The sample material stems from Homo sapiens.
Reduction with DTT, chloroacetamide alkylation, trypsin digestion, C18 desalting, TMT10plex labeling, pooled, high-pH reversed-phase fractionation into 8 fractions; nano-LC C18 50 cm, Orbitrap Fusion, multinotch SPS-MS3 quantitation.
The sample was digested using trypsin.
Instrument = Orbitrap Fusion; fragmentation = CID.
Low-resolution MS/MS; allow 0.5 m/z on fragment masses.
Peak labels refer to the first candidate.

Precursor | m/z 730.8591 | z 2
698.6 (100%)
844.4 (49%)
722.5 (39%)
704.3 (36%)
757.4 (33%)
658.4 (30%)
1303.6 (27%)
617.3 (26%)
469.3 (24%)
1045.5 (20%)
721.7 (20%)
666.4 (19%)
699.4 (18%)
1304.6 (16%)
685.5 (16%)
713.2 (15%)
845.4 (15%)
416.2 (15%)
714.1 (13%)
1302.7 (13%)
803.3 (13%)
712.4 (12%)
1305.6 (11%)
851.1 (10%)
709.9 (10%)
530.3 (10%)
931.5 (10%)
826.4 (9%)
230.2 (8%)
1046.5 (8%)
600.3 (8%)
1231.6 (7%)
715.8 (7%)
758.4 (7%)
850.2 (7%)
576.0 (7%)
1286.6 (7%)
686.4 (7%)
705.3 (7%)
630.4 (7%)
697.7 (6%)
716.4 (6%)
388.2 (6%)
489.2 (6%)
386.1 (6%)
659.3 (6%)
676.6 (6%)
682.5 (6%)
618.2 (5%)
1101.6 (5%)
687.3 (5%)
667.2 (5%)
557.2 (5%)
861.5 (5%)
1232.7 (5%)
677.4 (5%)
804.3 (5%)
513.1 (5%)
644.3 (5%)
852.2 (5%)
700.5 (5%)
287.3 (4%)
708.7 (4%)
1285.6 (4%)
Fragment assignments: b1 at 287.3; a2 at 388.2; b2 at 416.2; b3-NH3 at 513.1; b3 at 530.3; y5-NH3 at 600.3; y5 at 617.3; y5 isotope at 618.2; a4 at 630.4; b4 at 658.4; b4 isotope at 659.3; y6 at 704.3; y6 isotope at 705.3; parent-H2O++ at 721.7; b5 at 757.4; b5 isotope at 758.4; y7 at 803.3; y7 isotope at 804.3; b6-H2O at 826.4; b6 at 844.4; b6 isotope at 845.4; y8 at 931.5; y9 at 1045.5; y9 isotope at 1046.5; b8 at 1101.6; b10 at 1286.6
Proposed sequence: (+229.16)-GENQVSPC(+57.02)QGR (confidence 99%)
Elemental formula: C55[13C]4H98N19[15N]O21S; Calculated monoisotopic mass: 1459.7041 Da; Intensity explained: 43%; Cleavages seen: 8 of 10; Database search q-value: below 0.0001; Protein's organism: Homo sapiens; Order taken from the database: P7-C8, Q9-G10